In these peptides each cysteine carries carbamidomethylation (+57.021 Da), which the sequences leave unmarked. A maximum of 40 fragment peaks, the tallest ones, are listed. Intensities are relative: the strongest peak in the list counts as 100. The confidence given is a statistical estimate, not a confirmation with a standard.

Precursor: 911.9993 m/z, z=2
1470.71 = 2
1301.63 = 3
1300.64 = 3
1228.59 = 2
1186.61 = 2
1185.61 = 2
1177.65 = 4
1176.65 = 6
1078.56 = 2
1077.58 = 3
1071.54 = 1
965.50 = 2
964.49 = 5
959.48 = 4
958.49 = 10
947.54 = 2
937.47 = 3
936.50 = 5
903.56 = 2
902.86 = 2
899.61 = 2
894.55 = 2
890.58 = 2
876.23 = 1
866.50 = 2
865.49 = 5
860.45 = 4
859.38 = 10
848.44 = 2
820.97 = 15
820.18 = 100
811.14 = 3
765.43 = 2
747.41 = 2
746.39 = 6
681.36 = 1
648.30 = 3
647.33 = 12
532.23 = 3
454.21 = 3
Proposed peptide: ALPAGLDNIVLVDEEVR [99%]
Elemental formula: C80H135N21O27 | Monoisotopic mass: 1821.9836 Da | Precursor mass error: +0.2 ppm | Share of listed intensity explained: 83% | Backbone bonds with an ion: 9 of 16
Peaks accounted for: y15(2+) at 820.18, y5 at 647.33, y8 at 958.49, y7 at 859.38, b12 at 1176.65, y6 at 746.39, b9 at 865.49, b10 at 964.49, a10 at 936.50, y8 iso1 at 959.48, y7 iso1 at 860.45, b12 iso1 at 1177.65, y5 iso1 at 648.30, y11 at 1300.64, b11 at 1077.58, y11 iso1 at 1301.63, y4 at 532.23, b9-NH3 at 848.44, b9 iso1 at 866.50, y6 iso1 at 747.41, y10 at 1185.61, y13 at 1470.71, b11 iso1 at 1078.56, b10 iso1 at 965.50, y10 iso1 at 1186.61

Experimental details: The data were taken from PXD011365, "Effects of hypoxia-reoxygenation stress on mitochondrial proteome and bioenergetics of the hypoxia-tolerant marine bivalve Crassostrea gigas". Taxon: Magallana gigas. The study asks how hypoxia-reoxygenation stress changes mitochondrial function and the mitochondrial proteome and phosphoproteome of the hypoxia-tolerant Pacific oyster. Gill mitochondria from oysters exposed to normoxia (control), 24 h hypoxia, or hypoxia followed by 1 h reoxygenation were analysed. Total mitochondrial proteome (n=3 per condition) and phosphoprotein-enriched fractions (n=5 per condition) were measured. Conditions of this sample: material: gill mitochondria; extract: phosphoprotein-enriched mitochondrial proteins. Protease used: trypsin. Spectra were acquired by CID fragmentation. MS2 resolution: low (0.5 m/z tolerance).